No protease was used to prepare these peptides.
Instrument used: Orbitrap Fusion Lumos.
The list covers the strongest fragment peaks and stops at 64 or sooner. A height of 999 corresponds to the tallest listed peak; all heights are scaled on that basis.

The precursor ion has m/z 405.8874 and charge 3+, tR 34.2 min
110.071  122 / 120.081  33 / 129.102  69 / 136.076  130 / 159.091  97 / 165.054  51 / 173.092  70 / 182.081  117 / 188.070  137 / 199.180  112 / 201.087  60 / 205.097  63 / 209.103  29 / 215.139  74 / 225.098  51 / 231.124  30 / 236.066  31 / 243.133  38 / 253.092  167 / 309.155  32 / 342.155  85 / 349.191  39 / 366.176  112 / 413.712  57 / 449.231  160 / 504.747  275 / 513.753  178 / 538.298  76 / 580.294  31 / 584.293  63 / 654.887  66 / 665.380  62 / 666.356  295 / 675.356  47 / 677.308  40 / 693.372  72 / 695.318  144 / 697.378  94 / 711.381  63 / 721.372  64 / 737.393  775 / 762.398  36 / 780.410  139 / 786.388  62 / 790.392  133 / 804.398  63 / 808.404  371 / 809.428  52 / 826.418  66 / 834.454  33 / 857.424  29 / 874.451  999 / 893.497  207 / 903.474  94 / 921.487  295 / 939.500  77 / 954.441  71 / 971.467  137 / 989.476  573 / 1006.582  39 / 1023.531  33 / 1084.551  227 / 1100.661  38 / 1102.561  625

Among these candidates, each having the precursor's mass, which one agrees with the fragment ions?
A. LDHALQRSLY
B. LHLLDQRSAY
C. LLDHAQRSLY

C

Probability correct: 99%
Matched peaks: 110.071 (H immonium), 136.076 (Y immonium), 182.081 (y1), 199.180 (a2), 209.103 (internal-HA), 225.098 (internal-DH-28), 253.092 (internal-DH), 366.176 (internal-LDH), 538.298 (y4), 666.356 (y5), 737.393 (y6), 834.454 (b7), 857.424 (y7-17), 874.451 (y7), 893.497 (a8), 903.474 (b8-18), 921.487 (b8), 971.467 (y8-18), 989.476 (y8), 1084.551 (y9-18), 1102.561 (y9)